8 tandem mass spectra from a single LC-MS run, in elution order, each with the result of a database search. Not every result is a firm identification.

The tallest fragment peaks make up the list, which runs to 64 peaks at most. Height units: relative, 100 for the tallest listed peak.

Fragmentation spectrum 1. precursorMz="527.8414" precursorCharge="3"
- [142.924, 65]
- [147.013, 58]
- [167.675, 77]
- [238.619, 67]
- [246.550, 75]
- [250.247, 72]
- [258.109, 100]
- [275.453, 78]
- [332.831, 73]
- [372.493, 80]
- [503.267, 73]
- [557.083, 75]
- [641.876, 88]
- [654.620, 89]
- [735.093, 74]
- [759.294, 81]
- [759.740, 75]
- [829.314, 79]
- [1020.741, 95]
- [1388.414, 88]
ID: unknown

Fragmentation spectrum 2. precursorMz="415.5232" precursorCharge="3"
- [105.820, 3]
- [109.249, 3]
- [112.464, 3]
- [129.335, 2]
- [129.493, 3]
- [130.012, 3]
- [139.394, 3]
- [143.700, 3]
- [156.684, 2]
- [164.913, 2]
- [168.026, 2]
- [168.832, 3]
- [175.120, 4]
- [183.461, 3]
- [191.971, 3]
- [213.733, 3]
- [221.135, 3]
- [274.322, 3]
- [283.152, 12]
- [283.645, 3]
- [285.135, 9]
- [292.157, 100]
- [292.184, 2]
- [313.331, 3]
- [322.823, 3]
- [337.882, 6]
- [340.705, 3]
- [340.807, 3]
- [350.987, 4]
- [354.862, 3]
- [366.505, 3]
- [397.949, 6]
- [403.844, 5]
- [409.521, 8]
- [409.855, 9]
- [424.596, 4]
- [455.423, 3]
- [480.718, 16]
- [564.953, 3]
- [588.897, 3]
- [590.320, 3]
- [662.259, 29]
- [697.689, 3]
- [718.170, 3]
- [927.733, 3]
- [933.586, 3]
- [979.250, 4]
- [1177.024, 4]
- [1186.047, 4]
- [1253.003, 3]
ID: none found

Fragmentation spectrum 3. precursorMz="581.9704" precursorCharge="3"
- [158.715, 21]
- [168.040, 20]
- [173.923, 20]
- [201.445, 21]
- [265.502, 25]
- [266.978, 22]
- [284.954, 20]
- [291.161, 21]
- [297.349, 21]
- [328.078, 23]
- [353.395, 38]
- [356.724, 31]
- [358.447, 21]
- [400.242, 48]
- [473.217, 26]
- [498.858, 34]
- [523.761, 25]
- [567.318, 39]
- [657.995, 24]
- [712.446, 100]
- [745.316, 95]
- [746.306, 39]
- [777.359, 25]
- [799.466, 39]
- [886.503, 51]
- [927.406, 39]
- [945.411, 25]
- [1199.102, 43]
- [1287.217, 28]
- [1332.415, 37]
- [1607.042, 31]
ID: RSQEDEISSPVNKVR, probable
Matched peaks: 356.72 y6^2+, 400.24 y7^2+, 473.22 b8^2+, 712.45 y6, 745.32 b6, 799.47 y7, 886.50 y8, 927.41 b8-H2O, 945.41 b8

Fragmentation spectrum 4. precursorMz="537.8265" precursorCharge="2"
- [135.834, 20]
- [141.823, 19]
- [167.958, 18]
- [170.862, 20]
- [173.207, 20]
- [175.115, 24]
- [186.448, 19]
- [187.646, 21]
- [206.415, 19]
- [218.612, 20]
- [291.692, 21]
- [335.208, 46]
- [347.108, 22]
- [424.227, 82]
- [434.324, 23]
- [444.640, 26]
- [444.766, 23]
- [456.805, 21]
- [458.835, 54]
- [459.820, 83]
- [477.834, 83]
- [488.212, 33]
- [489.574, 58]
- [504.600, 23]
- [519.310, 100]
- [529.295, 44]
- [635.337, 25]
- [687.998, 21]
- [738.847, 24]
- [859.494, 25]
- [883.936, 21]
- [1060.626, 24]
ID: no confident match

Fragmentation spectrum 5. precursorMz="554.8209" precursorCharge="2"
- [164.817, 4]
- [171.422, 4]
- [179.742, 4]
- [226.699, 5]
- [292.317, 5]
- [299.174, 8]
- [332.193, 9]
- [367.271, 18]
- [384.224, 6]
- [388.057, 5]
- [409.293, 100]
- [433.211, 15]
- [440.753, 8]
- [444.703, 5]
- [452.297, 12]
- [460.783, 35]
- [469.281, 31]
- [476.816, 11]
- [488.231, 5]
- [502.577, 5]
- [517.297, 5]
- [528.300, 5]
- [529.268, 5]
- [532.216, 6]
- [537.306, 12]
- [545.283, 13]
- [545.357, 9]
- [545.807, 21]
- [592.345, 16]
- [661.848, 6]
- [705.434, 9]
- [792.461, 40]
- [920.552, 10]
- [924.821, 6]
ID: STKSLFLGQK, confident
Matched peaks: 299.17 b3-H2O, 332.19 y3, 460.78 y8^2+, 517.30 b5, 545.81 prec-H2O^2+, 592.35 y5, 705.43 y6, 792.46 y7, 920.55 y8

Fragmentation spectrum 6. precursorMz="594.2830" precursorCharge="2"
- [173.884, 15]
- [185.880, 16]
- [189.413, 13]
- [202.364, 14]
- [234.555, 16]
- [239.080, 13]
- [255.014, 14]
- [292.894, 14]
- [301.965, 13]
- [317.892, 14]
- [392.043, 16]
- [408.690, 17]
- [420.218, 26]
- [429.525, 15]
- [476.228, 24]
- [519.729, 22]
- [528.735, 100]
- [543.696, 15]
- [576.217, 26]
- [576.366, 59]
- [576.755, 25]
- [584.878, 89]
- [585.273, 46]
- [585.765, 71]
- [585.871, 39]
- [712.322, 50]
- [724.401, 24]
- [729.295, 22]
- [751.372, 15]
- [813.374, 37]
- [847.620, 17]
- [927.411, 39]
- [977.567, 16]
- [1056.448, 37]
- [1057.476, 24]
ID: KYQEYTNEL, probable
Matched peaks: 420.22 b3, 476.23 y4, 519.73 b8-H2O^2+, 528.74 b8^2+, 585.27 prec-H2O^2+, 585.77 prec-NH3^2+, 712.32 b5, 813.37 b6, 927.41 b7, 1056.45 b8

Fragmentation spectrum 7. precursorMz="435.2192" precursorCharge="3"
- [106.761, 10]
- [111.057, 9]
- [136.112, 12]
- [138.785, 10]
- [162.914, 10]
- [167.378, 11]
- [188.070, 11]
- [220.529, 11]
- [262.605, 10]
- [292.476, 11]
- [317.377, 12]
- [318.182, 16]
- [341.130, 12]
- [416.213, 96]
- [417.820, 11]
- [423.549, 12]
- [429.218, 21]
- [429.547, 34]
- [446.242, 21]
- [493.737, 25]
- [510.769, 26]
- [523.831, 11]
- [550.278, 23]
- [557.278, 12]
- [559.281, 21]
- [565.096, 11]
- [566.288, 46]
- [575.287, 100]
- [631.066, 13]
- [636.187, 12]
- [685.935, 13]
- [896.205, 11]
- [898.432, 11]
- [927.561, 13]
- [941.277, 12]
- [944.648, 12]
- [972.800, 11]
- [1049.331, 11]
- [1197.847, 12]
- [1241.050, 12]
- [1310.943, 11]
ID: GPEEVSHLHLW, probable
Matched peaks: 318.18 y2, 416.21 y10^3+, 429.22 prec-H2O^3+, 429.55 prec-NH3^3+, 446.24 y7^2+, 493.74 b9^2+, 510.77 y8^2+, 550.28 b10^2+, 566.29 y9-H2O^2+, 575.29 y9^2+

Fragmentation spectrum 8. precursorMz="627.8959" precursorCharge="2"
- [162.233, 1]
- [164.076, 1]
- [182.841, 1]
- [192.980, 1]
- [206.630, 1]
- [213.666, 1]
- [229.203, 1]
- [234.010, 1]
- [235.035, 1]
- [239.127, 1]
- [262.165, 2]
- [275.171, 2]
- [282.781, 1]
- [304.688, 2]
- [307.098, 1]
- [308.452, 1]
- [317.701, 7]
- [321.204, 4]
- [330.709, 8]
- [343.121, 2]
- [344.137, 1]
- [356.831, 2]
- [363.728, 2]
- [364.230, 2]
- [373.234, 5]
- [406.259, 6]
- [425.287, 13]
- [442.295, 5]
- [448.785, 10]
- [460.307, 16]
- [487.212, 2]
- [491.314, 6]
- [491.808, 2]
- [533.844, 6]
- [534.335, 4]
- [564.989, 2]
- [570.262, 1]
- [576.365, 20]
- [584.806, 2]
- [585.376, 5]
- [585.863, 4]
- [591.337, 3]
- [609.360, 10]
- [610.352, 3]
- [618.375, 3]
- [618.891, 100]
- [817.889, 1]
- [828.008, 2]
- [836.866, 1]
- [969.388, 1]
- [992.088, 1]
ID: no reliable match

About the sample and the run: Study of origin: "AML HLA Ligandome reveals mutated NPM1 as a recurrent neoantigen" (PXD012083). The material is from Homo sapiens. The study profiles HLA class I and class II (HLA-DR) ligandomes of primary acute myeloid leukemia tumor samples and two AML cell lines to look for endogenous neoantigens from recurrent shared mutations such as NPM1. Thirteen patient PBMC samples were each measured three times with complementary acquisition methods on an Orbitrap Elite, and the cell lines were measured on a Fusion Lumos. Recorded for this sample: material: peripheral blood mononuclear cells; clinical group: acute myeloid leukemia; extract: HLA-bound peptides (immunoprecipitation). No digest: the peptides were measured without adding a protease. Ion dissociation was performed by CID.